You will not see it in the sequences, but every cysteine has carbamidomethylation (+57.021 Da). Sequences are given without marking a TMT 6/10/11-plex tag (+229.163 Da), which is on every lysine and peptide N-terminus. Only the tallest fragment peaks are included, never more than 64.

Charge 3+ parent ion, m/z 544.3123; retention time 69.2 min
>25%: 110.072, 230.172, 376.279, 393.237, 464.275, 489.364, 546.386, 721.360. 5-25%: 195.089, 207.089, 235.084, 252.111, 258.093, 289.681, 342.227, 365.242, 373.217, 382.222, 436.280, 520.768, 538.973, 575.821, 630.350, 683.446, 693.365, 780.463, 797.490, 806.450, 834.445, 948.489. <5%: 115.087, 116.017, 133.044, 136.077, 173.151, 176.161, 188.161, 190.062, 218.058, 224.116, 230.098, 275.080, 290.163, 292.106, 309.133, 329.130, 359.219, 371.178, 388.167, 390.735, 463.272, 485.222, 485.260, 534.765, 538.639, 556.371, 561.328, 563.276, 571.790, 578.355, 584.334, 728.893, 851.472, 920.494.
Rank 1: YAPCINHGLK
Certainty: high, 99%
Calculated mass: 1629.9067 Da
Explained intensity: 85%
Protein: Pyruvate:ferredoxin oxidoreductase (Dhaf_0054, B8FY18)
Peptide ends: one end was not made by the enzyme
Order not fixed by the main ion series: none
Interpreted peaks:
y1 376.279
y2 489.364
y3 546.386
y4 683.446
y4^2 342.227
y5 797.490
y8^2 584.334
b1 393.237
b2 464.275
b3 561.328
b4 721.360
b5 834.445
b6 948.489
b8^2 571.790
y5-NH3 780.463
y5-NH3^2 390.735
y8-NH3^2 575.821
b7-NH3^2 534.765
b8-NH3^2 563.276
a1 365.242
a2 436.280
a4 693.365
a5 806.450
a6 920.494
precursor-NH3^3 538.639
int HG 195.089
int NH-CO 224.116
int PC-CO 230.098
int NH 252.111
int PC 258.093
int NHG 309.133
int APC 329.130
int PCI 371.178
int CIN 388.167
int PCIN 485.222
imm(H) 110.072
imm(C(cam)) 133.044
imm(Y) 136.077
intact tag 230.172

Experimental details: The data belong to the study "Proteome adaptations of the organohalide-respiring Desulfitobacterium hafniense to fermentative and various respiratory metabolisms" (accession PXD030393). Sample origin: Desulfitobacterium hafniense DCB-2. Sample conditions: strain: DCB-2; material: cells; extract: OFF-Gel peptide fraction; fraction: 12. Peptides were generated by digestion with trypsin. Acquisition: HCD on Orbitrap Fusion Lumos.